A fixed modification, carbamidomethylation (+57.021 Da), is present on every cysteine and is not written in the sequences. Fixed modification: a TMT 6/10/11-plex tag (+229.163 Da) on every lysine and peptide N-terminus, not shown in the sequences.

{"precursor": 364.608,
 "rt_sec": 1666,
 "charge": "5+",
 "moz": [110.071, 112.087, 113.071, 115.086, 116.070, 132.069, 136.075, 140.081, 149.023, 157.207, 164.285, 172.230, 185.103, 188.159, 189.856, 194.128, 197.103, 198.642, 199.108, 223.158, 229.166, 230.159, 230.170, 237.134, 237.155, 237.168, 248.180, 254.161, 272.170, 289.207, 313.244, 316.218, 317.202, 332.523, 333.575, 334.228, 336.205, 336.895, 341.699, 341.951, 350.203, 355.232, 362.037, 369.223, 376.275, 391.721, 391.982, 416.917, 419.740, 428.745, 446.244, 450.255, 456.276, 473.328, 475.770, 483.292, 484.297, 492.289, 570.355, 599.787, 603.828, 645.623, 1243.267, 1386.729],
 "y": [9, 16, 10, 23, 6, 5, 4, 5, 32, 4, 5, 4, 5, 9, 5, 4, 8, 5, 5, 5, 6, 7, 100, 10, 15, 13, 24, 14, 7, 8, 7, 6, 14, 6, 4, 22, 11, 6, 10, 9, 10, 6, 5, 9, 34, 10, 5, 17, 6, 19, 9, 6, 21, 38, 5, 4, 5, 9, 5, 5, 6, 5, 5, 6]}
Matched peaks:
mz,ion
376.275,y1 +K
473.328,y2 +P
237.168,y2++
317.202,b1 +S
237.155,b2++ +R
570.355,b3 +P
350.203,b4++ +E
355.232,y4-NH3++
456.276,b2-NH3
391.721,b5-H3PO4++
289.207,a1
112.087,Imm-R-NH3
230.170,tag ion
Possible identities: {"SRPET(ph)GRPRPK": "99%"}
Modified residues: phosphorylation on T5; Theoretical neutral mass: 1818.0031 Da; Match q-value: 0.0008; Precursor neutral mass: 1818.004 Da; Order not shown by the fragments: T5-R9

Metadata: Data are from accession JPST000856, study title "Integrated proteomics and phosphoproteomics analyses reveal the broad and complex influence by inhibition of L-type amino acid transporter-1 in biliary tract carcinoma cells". This sample is of Homo sapiens origin. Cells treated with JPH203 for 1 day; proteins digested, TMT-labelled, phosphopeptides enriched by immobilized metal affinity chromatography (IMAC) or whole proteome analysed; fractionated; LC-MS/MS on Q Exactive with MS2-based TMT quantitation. Recorded for this sample: strain: KKU-100; material: biliary tract cancer cells; extract: IMAC phosphopeptide enrichment. Proteins were proteolysed with trypsin. The spectra were recorded on Q Exactive.